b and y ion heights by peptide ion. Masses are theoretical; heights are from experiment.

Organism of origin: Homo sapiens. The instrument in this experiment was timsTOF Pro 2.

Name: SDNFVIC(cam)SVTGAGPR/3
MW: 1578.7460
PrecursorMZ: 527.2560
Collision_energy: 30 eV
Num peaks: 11
317.109 30 b3
400.230 23 y4
452.719 100 y9++
457.252 74 y5
464.178 42 b4
558.299 58 y6
563.246 71 b5
657.368 37 y7
676.330 56 b6
744.400 39 y8
904.431 26 y9

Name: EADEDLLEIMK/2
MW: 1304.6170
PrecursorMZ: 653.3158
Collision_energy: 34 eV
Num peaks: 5
278.153 100 y2
633.364 69 y5
746.448 73 y6
861.475 83 y7
1105.545 51 y9

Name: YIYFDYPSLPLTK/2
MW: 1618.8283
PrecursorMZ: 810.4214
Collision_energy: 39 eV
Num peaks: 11
361.245 100 y3
440.218 31 b3
458.297 43 y4
587.286 29 b4
755.466 27 y7
865.377 31 b6
918.529 34 y8
962.429 34 b7
1033.556 26 y9
1180.625 24 y10
1343.688 89 y11

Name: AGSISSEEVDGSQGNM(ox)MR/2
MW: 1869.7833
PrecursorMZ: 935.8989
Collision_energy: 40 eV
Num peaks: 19
329.182 47 b4
416.214 42 b5
453.195 48 y3
503.246 64 b6
567.238 66 y4
624.259 44 y5
632.289 56 b7
752.318 62 y6
761.331 100 b8
839.350 54 y7
860.400 47 b9
896.371 50 y8
975.427 29 b10
1011.398 28 y9
1032.448 28 b11
1110.467 38 y10
1239.509 25 y11
1247.539 5 b13
1304.560 23 b14

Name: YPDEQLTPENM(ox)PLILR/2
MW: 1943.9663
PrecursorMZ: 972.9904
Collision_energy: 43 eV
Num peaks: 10
288.203 61 y2
505.193 100 b4
611.424 65 y5
633.251 48 b5
746.336 66 b6
847.383 96 b7
872.502 73 y7
944.436 52 b8
1098.598 58 y9
1312.729 64 y11

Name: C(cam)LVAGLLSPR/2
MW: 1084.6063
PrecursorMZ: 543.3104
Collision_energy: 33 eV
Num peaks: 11
274.122 37 b2
359.204 41 y3
373.190 70 b3
444.228 69 b4
472.288 31 y4
501.249 44 b5
585.372 31 y5
642.393 83 y6
713.430 100 y7
812.499 94 y8
925.583 28 y9

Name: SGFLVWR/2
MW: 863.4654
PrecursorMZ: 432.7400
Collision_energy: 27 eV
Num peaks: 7
292.129 18 b3
361.198 74 y2
405.213 3 b4
460.267 49 y3
573.351 100 y4
720.419 59 y5
777.441 24 y6

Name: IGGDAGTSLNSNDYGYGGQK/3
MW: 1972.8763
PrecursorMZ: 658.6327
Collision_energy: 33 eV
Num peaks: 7
501.220 38 y9++
609.299 100 y6
772.362 58 y7
772.384 62 b9
887.389 48 y8
1001.432 45 y9
1088.464 40 y10

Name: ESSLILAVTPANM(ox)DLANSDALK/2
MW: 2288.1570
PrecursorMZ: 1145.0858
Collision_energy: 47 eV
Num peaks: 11
417.198 65 b4
530.282 85 b5
643.366 8 b6
647.336 84 y6
714.403 83 b7
813.472 73 b8
914.519 81 b9
1343.688 45 b13
1375.652 100 y13
1476.700 37 y14
1575.768 61 y15

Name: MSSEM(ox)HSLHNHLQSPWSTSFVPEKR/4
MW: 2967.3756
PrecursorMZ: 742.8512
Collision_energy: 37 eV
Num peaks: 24
303.214 47 y2
431.743 45 y7++
432.257 11 y3
482.267 64 y8++
529.309 100 y4
628.378 34 y5
654.266 35 b11++
667.349 37 y11++
710.808 36 b12++
710.865 15 y12++
774.838 57 b13++
775.446 41 y6
818.354 28 b14++
831.436 23 y14++
862.478 64 y7
866.880 56 b15++
959.920 30 b16++
963.526 30 y8
1003.436 59 b17++
1050.558 26 y9
1053.960 9 b18++
1097.476 39 b19++
1171.010 29 b20++
1220.544 45 b21++

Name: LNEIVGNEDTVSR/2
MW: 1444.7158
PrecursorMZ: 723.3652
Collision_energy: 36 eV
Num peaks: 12
357.177 100 b3
462.267 3 y4
470.261 31 b4
569.329 76 b5
577.294 60 y5
626.351 53 b6
706.337 24 y6
820.380 22 y7
877.401 44 y8
976.469 34 y9
1089.553 38 y10
1218.596 11 y11

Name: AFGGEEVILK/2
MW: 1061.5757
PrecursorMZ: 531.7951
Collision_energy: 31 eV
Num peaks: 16
219.113 2 b2
260.197 3 y2
276.134 5 b3
333.156 5 b4
373.281 14 y3
462.198 4 b5
472.349 8 y4
591.241 5 b6
601.392 6 y5
690.309 2 b7
730.435 13 y6
787.456 13 y7
803.393 3 b8
844.477 100 y8
916.477 2 b9
991.546 4 y9